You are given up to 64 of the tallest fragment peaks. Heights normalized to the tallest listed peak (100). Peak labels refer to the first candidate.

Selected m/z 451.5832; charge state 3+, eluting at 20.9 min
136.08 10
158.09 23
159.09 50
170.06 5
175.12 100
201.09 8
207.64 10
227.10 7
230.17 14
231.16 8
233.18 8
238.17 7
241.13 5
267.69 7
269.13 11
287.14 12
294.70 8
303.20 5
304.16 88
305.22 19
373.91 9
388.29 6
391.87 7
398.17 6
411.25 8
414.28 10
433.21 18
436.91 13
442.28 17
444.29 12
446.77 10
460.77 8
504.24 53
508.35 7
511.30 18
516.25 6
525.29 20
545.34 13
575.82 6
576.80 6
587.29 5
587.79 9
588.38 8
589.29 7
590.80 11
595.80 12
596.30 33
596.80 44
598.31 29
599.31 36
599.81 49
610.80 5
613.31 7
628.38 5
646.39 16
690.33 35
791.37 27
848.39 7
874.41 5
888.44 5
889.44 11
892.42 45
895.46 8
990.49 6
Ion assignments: 175.12 (y1); 304.16 (y2); 433.21 (y3); 504.24 (y4); 690.33 (y5); 791.37 (y6); 892.42 (y7); 231.16 (b1^2); 460.77 (b5^2); 525.29 (b6^2); 158.09 (y1-NH3); 287.14 (y2-NH3); 874.41 (y7-H2O); 545.34 (b2-NH3); 646.39 (b3-NH3); 201.09 (internal AE); 159.09 (imm(W)); 305.22 (tag ion)
Assignment: [TMTpro]-RTTWAEER (prob. 99%)
Modifications: a TMTpro tag on the N-terminus
Formula: C52[13C]7H94N16[15N]2O18
Bonds covered: 7 of 7
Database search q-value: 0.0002
Protein: Protein LSM14 homolog B (Lsm14b, Q8CGC4)
Taxon: Mus musculus
Measured neutral mass: 1351.728 Da

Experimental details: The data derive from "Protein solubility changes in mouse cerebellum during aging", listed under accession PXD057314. The sample is from Mus musculus. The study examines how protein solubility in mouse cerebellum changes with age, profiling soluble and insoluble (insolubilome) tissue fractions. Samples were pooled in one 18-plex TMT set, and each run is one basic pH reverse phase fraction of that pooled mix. The proteins were cleaved with trypsin. Mass spectrometer: Orbitrap Exploris 480. Fragmentation method: HCD.